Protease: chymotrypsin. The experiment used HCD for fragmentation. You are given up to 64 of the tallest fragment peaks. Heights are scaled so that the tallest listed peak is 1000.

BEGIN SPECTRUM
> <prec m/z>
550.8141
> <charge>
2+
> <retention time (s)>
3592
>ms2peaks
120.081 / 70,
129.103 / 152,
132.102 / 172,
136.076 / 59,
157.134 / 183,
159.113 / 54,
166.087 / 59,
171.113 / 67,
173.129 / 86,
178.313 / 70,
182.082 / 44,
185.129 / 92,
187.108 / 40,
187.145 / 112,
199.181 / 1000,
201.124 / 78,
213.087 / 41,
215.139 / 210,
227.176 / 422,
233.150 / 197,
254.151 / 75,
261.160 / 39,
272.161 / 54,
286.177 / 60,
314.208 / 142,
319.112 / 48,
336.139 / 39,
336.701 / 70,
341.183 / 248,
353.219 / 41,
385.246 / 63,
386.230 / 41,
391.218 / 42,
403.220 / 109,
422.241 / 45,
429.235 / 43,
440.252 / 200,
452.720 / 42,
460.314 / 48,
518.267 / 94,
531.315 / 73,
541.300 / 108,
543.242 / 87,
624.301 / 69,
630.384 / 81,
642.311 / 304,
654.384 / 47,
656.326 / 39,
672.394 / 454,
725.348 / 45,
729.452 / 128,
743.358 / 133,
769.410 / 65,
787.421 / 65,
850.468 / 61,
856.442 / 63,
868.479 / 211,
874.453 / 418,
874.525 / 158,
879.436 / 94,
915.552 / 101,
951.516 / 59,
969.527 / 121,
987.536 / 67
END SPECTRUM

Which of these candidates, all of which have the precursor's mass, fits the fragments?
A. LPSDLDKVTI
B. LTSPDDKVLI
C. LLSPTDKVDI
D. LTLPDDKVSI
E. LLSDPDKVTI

E, LLSDPDKVTI.

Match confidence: very high
Assignments:
ion	m/z
y1+	132.102
LS-CO internal	173.129
a2+	199.181
LS internal	201.124
DP internal	213.087
y2-H2O+	215.139
b2+	227.176
y2+	233.150
b3+	314.208
y6++	336.701
PDK internal	341.183
b4+	429.235
PDKV internal	440.252
y4+	460.314
PDKVT internal	541.300
y6-H2O+	654.384
y6+	672.394
b7+	769.410
y7+	787.421
b8-H2O+	850.468
y8-H2O+	856.442
b8+	868.479
y8+	874.453
b9-H2O+	951.516
b9+	969.527
y9+	987.536